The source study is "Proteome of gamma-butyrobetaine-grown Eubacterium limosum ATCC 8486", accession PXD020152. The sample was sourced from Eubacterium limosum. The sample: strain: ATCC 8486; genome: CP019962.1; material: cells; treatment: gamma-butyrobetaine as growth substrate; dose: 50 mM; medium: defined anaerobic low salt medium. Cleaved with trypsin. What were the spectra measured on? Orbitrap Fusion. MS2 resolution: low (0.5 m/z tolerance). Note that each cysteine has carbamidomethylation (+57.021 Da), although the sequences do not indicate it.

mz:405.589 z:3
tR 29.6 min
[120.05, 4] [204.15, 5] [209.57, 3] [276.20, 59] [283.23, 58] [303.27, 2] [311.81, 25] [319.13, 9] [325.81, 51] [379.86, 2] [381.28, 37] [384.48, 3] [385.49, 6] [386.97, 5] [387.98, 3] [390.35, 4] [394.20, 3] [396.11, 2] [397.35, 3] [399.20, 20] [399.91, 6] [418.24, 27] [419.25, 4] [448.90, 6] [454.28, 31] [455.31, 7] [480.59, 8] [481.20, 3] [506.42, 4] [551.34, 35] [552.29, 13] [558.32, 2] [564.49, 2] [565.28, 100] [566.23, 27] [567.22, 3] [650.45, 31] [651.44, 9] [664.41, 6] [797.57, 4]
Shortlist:
  KLLVPVFVDGK (prob. 0.99)
Formula: C59H99N13O14; Calculated mass: 1213.7434 Da; Explained intensity: 88%; Backbone bonds with an ion: 6 of 10; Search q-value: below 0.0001; Protein: Nicotinate phosphoribosyltransferase (B2M23_05935, A0AAC9QT03); Taxon: Eubacterium limosum
Fragment matches:
y5: 565.28
b5²⁺: 276.20
y5²⁺: 283.23
b6²⁺: 325.81
y7²⁺: 381.28
b5: 551.34
b4: 454.28
b6: 650.45
y4: 418.24
y5 M+1: 566.23
b7²⁺: 399.20
b5 M+1: 552.29
y3: 319.13
b6 M+1: 651.44
b4 M+1: 455.31
b8²⁺: 448.90
y6: 664.41
y2: 204.15
b9²⁺: 506.42
y4 M+1: 419.25
b7-H2O²⁺: 390.35
imm F: 120.05
b7: 797.57
y4²⁺: 209.57